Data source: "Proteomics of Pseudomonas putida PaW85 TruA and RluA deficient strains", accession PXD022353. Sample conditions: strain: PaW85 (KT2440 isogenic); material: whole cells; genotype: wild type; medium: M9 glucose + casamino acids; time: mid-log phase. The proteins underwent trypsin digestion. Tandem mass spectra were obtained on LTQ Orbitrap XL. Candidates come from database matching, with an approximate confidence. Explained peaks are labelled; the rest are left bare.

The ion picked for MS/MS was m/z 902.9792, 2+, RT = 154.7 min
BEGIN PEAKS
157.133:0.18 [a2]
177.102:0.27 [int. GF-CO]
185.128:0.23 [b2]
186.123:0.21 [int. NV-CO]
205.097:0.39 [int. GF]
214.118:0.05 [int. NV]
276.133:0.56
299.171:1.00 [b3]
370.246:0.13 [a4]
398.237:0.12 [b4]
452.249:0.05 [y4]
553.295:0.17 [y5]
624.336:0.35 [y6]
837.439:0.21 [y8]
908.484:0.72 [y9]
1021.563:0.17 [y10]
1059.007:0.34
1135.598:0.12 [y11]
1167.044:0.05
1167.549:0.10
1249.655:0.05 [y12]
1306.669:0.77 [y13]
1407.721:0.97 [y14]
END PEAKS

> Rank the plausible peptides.
ALNVTGNNIANVATTGFK (prob. 99%)

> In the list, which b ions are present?
b2, b3 and b4.

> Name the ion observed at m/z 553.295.
The ion observed at m/z 553.295 is y5. It represents the last 5 residues (TTGFK), charge 1+.